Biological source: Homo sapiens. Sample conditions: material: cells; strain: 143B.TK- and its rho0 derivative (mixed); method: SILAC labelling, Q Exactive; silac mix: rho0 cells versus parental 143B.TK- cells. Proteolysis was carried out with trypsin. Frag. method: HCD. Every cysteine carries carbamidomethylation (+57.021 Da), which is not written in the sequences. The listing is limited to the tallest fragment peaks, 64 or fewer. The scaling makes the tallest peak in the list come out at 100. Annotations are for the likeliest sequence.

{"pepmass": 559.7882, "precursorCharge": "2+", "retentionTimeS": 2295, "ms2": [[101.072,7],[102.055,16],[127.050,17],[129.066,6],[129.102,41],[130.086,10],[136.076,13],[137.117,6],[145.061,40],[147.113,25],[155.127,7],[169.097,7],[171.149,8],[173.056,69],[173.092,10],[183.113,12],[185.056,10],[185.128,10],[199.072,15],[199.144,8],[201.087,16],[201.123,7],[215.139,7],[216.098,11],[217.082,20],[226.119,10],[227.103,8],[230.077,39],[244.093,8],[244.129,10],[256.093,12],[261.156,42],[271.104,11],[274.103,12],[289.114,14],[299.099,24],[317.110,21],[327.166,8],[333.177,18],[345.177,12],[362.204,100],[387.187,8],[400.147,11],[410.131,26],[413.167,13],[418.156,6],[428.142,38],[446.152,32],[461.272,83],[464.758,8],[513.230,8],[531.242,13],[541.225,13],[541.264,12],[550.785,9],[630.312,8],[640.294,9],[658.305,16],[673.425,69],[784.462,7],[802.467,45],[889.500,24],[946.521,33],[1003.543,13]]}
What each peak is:
147.113	y1
261.156	y2
362.204	y3
461.272	y4
673.425	y6
802.467	y7
889.500	y8
946.521	y9
1003.543	y10
173.056	b2
230.077	b3
317.110	b4
446.152	b5
658.305	b7
129.102	y1-H2O
130.086	y1-NH3
244.129	y2-NH3
345.177	y3-NH3
784.462	y7-H2O
464.758	y9-H2O 2+
299.099	b4-H2O
428.142	b5-H2O
541.225	b6-H2O
640.294	b7-H2O
145.061	a2
289.114	a4
418.156	a5
630.312	a7
550.785	parent-H2O 2+
171.149	int VV-CO
183.113	int VT-H2O
199.072	int SE-H2O
199.144	int VV
201.123	int VT
216.098	int TN
217.082	int SE
256.093	int GSE-H2O
274.103	int GSE
387.187	int GSEI
102.055	imm. E
Proposed peptide: N[Deamidated]GGSEIVVTNK (99%)
Elemental formula: C46H79N13O19 | Error: +0.3 ppm | Matched intensity: 79% | Bonds covered: 9 of 10 | Protein match: E3 ubiquitin-protein ligase NEDD4 (NEDD4, P46934) | Position in protein: 1136-1146 | Taxon: Homo sapiens | Measured neutral mass: 1117.562 Da | Residues the ladder does not order: I6-V7